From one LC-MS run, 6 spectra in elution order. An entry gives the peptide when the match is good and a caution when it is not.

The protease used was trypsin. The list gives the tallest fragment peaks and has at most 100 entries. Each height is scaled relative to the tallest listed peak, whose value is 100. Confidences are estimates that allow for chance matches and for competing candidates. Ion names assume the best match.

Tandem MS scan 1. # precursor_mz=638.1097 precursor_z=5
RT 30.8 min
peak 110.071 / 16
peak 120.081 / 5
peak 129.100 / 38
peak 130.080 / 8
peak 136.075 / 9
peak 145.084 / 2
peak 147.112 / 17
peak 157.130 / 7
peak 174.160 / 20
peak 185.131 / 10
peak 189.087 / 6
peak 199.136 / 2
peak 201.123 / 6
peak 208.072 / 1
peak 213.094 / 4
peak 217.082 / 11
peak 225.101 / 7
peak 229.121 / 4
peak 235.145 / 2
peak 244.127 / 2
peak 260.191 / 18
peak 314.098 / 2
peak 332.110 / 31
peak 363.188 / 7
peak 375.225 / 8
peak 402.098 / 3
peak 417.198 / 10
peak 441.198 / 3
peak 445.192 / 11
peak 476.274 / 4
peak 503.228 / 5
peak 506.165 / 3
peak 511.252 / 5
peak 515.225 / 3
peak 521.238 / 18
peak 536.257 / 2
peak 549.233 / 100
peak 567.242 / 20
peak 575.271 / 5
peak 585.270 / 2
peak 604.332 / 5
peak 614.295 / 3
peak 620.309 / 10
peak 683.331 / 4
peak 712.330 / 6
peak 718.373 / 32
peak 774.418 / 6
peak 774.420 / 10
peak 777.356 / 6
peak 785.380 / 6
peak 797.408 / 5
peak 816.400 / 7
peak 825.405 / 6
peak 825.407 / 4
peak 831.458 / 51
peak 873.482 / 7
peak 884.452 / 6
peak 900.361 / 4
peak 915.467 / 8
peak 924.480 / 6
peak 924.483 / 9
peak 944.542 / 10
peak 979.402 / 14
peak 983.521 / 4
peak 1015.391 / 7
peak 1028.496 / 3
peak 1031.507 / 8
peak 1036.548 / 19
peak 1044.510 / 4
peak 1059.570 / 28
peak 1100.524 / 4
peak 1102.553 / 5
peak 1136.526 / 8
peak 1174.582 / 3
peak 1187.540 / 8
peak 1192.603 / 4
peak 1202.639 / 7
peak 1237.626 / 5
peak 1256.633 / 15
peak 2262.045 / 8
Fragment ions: 147.112 (y1 +K), 816.400 (y6), 915.467 (y7 +V), 1044.510 (y8 +E), 825.405 (y13²⁺), 2262.045 (y19), 225.101 (b2 +SH), 575.271 (b5 +NVH), 712.330 (b6 +H), 825.407 (b7 +L), 924.480 (b8 +V), 110.071 (imm. H), 120.081 (imm. F), 136.075 (imm. Y)
What it could be:
1) SHNVHHLVPDLDGDKEPNHEVYFDMIK via the M+1 peak (prob. 0.90)
Chemical formula: C141H209N39O44S | Monoisotopic mass: 3184.5036 Da | Bond coverage: 10 of 26 | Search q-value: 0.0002

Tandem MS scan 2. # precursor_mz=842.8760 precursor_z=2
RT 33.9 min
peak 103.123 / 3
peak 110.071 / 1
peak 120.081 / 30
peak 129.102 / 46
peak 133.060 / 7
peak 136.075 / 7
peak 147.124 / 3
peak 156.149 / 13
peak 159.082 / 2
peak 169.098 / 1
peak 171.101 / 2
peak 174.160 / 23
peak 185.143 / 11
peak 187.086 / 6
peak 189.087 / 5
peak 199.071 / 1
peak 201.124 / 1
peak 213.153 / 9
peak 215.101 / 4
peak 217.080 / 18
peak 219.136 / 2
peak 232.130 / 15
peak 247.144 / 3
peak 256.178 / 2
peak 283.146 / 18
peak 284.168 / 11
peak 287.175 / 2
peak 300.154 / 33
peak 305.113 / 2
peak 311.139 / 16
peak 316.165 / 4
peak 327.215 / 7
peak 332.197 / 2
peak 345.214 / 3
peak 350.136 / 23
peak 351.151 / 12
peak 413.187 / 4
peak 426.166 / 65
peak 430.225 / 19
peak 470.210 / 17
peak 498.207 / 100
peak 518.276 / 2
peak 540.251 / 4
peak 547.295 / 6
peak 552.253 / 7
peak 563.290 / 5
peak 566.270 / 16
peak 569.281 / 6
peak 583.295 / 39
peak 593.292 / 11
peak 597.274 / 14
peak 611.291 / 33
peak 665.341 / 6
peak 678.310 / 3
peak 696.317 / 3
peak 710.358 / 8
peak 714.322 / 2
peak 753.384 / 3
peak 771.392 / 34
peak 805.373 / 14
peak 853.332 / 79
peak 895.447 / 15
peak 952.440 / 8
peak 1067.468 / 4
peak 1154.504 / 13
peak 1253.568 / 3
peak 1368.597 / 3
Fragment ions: 430.225 (y4), 593.292 (y5 +Y), 805.373 (y7 +PD), 952.440 (y8 +F), 1067.468 (y9 +D), 1154.504 (y10 +S), 1253.568 (y11 +V), 1368.597 (y12 +D), 217.080 (b2 +SE), 129.102 (y1-H2O), 199.071 (b2-H2O), 189.087 (a2), 120.081 (imm. F), 136.075 (imm. Y)
What it could be:
1) SEVDVSDFPDYPADK via the M+1 peak (prob. 0.98)
Chemical formula: C74H106N16O29 | Monoisotopic mass: 1682.7312 Da | Bond coverage: 9 of 14 | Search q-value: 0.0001

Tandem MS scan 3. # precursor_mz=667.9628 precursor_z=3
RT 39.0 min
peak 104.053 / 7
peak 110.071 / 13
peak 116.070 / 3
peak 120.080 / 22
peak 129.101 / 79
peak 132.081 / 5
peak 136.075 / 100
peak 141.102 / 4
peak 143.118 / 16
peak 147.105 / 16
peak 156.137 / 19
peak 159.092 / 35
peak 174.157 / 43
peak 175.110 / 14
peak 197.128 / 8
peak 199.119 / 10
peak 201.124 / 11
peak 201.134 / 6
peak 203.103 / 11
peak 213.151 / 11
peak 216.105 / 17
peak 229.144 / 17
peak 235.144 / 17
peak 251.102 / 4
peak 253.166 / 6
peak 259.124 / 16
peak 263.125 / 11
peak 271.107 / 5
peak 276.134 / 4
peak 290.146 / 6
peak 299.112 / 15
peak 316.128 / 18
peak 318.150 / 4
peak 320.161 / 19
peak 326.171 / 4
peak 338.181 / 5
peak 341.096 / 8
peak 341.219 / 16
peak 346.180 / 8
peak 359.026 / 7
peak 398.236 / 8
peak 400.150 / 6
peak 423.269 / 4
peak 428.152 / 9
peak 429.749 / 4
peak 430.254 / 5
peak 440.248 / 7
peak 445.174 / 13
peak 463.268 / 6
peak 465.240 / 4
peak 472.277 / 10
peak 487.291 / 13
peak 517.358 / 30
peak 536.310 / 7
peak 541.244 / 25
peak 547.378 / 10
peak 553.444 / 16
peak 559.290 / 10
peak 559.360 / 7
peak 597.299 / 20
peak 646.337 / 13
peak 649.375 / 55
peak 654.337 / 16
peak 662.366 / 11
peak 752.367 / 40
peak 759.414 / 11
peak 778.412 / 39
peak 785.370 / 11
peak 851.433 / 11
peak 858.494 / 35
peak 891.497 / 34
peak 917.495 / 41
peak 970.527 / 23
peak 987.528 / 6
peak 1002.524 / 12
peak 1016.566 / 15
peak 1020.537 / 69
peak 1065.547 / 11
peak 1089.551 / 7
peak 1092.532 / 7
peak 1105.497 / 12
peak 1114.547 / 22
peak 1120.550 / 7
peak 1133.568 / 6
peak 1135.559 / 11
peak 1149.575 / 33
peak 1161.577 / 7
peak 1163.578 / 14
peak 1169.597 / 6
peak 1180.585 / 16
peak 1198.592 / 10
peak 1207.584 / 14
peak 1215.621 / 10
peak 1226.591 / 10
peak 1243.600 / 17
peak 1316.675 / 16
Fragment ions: 290.146 (y2 +N(+0.98)R), 541.244 (y5 +GGH), 654.337 (y6 +L), 785.370 (y7 +M), 1114.547 (y10 +SEL), 318.150 (b3 +VAM(+15.99)), 143.118 (a2), 104.053 (imm. M), 110.071 (imm. H), 136.075 (imm. Y)
What it could be:
1) VAM(+15.99)DEYYSELMLGGHN(+0.98)R (prob. 0.30)
2) anything else (prob. 0.70)

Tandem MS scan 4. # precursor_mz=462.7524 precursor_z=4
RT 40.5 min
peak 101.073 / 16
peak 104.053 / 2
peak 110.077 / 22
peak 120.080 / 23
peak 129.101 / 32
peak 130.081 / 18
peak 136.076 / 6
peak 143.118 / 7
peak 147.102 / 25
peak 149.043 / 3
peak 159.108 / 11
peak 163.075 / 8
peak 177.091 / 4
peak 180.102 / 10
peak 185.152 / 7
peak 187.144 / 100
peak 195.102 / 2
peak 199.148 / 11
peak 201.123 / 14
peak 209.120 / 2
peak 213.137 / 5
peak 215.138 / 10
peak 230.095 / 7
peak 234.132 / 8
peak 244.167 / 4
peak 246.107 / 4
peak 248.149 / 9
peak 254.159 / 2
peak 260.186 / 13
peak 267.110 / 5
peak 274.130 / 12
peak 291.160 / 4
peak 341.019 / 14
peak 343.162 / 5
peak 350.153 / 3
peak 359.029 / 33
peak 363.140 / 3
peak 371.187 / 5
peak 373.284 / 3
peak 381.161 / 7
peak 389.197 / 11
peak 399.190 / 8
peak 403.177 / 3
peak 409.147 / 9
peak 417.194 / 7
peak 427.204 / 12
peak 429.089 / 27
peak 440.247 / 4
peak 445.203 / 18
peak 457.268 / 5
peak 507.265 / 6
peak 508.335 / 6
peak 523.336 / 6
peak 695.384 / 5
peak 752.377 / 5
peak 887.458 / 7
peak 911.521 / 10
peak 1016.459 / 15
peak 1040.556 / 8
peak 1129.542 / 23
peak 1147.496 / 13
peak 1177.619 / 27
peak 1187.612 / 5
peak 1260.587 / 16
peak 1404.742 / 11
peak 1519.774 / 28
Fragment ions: 373.284 (y3 +LLK), 187.144 (y3²⁺), 911.521 (y8), 1040.556 (y9 +E), 1177.619 (y10 +H), 1404.742 (y12 +NI), 1519.774 (y13 +D), 507.265 (y13³⁺), 215.138 (b2 +TI), 343.162 (int. LDN), 104.053 (imm. M)
What it could be:
1) TILDNIHEGHVNMLLK via the M+1 peak (prob. 0.65)
2) anything else (prob. 0.35)

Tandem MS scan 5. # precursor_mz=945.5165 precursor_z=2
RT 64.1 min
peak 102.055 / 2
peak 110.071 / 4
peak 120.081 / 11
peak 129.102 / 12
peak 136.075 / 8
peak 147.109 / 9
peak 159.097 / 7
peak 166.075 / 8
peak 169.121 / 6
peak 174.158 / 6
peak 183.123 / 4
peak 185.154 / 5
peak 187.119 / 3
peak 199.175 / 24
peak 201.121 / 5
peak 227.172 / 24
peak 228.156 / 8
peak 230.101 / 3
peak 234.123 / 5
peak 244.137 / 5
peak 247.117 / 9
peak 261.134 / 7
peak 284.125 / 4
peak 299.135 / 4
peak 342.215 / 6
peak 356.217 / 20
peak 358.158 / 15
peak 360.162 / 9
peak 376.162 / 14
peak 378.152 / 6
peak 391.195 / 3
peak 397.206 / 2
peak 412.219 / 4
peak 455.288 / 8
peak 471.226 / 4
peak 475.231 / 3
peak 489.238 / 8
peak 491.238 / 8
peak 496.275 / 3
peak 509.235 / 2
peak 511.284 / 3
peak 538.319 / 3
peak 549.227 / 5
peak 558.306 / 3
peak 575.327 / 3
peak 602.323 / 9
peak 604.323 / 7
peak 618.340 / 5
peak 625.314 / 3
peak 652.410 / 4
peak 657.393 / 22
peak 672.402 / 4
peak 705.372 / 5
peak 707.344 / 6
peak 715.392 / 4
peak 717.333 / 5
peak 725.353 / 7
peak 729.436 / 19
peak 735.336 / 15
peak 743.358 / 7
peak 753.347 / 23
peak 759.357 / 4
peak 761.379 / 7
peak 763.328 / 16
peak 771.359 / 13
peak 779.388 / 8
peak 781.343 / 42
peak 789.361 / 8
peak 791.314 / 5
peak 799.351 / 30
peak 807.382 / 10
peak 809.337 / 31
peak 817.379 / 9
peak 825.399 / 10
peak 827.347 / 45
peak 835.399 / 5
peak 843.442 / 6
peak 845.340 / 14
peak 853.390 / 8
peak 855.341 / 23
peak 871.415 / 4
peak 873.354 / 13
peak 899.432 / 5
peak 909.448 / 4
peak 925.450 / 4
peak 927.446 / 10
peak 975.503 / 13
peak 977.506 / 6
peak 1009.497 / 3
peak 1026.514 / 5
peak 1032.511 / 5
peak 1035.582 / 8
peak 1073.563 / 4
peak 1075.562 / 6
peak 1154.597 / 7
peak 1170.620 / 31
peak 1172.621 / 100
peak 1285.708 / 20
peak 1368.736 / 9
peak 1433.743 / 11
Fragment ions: 657.393 (y6), 843.442 (y8 +DA), 1075.562 (y10 +TM), 1172.621 (y11 +P), 227.172 (b2 +LI), 356.217 (b3 +E), 455.288 (b4 +V), 602.323 (b5 +M(+15.99)), 715.392 (b6 +L), 129.102 (y1-H2O), 1154.597 (y11-H2O), 284.125 (int. DAP), 299.135 (int. PSN), 412.219 (int. PSNL), 489.238 (int. IEVM(+15.99)), 511.284 (int. PSNLV), 102.055 (imm. E)
What it could be:
1) LIEVM(+15.99)LPTMDAPSNLVK via the M+3 peak (prob. 0.90)
Chemical formula: C83H143N19O26S2 | Monoisotopic mass: 1885.9893 Da | Bond coverage: 8 of 16 | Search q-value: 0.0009

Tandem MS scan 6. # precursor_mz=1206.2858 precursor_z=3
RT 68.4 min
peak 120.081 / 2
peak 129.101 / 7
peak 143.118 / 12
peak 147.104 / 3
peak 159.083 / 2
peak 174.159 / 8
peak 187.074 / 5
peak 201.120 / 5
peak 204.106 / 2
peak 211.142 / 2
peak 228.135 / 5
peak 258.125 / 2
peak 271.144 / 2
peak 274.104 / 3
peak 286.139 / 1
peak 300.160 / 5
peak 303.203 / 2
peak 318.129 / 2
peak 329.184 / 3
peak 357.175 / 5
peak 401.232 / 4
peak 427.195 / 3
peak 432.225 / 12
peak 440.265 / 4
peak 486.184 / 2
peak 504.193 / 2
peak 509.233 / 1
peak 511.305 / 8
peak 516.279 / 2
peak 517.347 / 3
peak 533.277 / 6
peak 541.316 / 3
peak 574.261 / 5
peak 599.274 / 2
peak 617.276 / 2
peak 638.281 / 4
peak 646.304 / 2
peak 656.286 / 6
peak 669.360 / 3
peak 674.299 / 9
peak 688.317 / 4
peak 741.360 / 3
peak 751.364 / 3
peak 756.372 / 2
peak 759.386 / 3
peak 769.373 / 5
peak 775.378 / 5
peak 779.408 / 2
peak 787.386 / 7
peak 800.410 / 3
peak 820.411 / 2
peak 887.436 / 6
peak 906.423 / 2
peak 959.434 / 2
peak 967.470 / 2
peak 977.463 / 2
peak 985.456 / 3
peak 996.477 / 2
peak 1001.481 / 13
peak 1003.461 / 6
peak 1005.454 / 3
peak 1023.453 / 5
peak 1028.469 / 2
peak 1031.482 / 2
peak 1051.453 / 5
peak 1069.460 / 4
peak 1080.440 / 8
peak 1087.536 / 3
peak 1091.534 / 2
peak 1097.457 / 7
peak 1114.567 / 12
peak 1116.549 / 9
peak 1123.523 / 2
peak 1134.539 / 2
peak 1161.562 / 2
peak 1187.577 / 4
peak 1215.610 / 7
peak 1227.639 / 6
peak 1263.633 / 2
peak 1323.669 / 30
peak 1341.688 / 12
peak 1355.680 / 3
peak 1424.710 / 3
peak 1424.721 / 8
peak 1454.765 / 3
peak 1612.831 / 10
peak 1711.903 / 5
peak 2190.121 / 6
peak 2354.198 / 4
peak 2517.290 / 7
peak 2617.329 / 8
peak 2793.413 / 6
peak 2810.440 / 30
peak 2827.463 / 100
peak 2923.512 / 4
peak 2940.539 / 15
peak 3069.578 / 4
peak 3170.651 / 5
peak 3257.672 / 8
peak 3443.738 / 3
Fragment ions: 303.203 (y3 +GVK), 440.265 (y4 +H), 541.316 (y5 +T), 669.360 (y6 +Q), 800.410 (y7 +M), 887.436 (y8 +S), 1001.481 (y9 +N), 1114.567 (y10 +L), 1227.639 (y11 +L), 1341.688 (y12 +N), 1454.765 (y13 +L), 1612.831 (y15 +GT), 1711.903 (y16 +V), 2190.121 (y20), 2617.329 (y23 +TYY), 2827.463 (y25 +PL), 2940.539 (y26 +I), 3069.578 (y27 +E), 3170.651 (y28 +T), 3257.672 (y29 +S), 3443.738 (y31 +GE), 228.135 (b3 +AVG), 357.175 (b4 +E), 674.299 (b7 +STE), 787.386 (b8 +I), 1424.710 (b13), 129.101 (y1-H2O), 1323.669 (y12-H2O), 2810.440 (y25-NH3), 2923.512 (y26-NH3), 656.286 (b7-H2O), 769.373 (b8-H2O), 1355.680 (b25-NH3²⁺), 143.118 (a2), 329.184 (a4), 646.304 (a7), 759.386 (a8), 211.142 (int. IP), 274.104 (int. GES), 286.139 (int. VGE), 318.129 (int. EST), 775.378 (int. PLTYYH)
What it could be:
1) AVGESTEIPLTYYHNNIVGTLNLLNSMQTHGVK via the M+3 peak (prob. 0.99)
Chemical formula: C159H253N43O51S | Monoisotopic mass: 3612.8246 Da | Bond coverage: 22 of 32 | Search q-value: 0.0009